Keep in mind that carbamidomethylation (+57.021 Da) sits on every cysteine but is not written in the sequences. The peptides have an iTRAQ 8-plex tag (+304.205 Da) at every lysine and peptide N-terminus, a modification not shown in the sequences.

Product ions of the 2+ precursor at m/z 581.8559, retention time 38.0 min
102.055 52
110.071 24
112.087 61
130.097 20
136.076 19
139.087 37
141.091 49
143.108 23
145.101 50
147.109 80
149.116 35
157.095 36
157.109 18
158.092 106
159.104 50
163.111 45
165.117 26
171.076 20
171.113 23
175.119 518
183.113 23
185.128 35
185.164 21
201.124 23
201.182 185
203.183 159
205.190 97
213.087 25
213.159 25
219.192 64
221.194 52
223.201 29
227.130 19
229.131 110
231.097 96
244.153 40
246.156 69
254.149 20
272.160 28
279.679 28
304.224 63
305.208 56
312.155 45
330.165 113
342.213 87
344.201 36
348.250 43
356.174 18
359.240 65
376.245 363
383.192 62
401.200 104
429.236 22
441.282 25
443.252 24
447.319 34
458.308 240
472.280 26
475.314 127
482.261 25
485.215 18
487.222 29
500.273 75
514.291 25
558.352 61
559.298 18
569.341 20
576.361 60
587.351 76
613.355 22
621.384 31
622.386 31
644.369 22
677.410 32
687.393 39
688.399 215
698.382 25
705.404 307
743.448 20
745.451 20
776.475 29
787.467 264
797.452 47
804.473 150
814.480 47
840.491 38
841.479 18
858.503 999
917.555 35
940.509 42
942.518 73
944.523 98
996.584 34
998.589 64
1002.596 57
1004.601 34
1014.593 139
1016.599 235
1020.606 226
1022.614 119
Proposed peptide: AVTEVLAR, probability 0.99
Elemental formula: C44[13C]7H91N14[15N]O15 | Precursor error: -4.5 ppm | Intensity explained: 43% | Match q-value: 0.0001 | Measured neutral mass: 1161.697 Da | Order not fixed by the main ion series: none
Fragment assignments: y1 = 175.119, y2 = 246.156, y3 = 359.240, y4 = 458.308, y5 = 587.351, y6 = 688.399, y7 = 787.467, b1 = 376.245, b2 = 475.314, b3 = 576.361, b4 = 705.404, b5 = 804.473, b6 = 917.555, y1-H2O = 157.109, y1-NH3 = 158.092, y2-NH3 = 229.131, y3-NH3 = 342.213, y4-NH3 = 441.282, y5-H2O = 569.341, b3-H2O = 558.352, b4-H2O = 687.393, a1 = 348.250, a2 = 447.319, a4 = 677.410, internal VTE-H2O = 312.155, internal VTE = 330.165, internal VTEV = 429.236, internal TEVL = 443.252, Imm-E = 102.055, Imm-R-NH3 = 112.087

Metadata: The analysed material came from Capra hircus. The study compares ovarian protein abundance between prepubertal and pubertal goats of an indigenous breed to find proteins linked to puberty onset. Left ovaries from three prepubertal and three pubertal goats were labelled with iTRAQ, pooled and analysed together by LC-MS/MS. The enzyme used for digestion was trypsin. MS/MS acquired on Q Exactive HF.